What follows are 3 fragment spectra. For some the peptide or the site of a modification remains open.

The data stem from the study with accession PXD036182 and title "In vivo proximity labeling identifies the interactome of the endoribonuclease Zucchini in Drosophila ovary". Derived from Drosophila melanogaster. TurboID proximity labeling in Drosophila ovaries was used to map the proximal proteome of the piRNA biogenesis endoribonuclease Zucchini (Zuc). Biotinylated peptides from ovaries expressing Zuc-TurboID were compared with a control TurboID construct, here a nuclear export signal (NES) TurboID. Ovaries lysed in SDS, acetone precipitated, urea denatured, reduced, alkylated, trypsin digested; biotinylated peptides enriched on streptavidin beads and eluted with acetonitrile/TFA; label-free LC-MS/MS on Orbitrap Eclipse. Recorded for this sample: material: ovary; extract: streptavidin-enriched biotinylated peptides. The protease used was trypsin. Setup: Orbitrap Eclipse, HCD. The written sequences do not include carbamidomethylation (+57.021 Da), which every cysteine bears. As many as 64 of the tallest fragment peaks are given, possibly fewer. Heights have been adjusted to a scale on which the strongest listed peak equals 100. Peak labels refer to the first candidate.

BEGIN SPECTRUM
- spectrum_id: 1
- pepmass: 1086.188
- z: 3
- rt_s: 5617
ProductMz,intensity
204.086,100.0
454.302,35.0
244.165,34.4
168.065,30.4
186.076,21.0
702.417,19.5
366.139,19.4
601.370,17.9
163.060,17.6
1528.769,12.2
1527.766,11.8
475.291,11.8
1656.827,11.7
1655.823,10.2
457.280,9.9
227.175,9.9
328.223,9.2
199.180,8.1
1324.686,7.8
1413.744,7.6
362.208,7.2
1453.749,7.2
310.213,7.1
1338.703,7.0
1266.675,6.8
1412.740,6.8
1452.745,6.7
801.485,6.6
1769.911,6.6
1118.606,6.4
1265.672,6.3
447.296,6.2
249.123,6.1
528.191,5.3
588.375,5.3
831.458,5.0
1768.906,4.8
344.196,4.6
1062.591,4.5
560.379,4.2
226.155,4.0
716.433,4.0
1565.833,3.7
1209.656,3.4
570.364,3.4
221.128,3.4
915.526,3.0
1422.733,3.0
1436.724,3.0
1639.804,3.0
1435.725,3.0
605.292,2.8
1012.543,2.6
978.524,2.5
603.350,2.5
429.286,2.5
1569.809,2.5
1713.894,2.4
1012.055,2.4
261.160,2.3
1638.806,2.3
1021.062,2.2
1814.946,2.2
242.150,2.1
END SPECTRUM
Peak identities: none
Peptide: no reliable match

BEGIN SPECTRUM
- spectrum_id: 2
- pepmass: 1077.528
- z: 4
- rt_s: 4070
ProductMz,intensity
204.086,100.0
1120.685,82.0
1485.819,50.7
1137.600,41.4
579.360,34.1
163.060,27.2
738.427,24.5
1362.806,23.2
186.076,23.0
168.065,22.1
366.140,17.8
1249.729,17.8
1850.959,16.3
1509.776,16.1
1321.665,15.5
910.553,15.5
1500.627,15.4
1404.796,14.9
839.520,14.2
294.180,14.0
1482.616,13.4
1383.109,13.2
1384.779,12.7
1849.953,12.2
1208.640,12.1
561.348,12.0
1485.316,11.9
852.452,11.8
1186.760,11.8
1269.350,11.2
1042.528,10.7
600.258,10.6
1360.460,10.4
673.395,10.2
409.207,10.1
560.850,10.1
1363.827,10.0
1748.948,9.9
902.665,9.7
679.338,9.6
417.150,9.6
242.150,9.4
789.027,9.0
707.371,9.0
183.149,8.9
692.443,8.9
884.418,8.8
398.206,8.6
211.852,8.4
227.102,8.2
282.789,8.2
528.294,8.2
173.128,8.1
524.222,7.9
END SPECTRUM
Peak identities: none
Peptide: no peptide assigned

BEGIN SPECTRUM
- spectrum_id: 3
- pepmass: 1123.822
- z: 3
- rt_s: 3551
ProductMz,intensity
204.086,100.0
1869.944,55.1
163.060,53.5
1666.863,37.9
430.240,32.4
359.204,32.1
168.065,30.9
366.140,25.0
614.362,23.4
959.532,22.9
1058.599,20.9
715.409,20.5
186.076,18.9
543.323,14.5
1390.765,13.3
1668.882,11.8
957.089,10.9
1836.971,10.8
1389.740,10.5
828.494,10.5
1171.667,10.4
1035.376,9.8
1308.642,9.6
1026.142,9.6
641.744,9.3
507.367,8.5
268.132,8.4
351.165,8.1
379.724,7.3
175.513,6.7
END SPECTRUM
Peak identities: oxonium HexNAc-2H2O (168.065), oxonium HexNAc-H2O (186.076), oxonium HexNAc (204.086), y3 (359.204), oxonium HexHexNAc (366.140), y4 (430.240), y5 (543.323), y6 (614.362), y7 (715.409), y8 (828.494), y9 (959.532), y10 (1058.599), y13 (1389.740), Y0 (1666.863), Y1 (1869.944)
Peptide: N(+1702.58)YSMIVMLTALAPSR (confidence 0.90)
Residues the ladder does not order: N1-Y2, S3-I5, P13-R15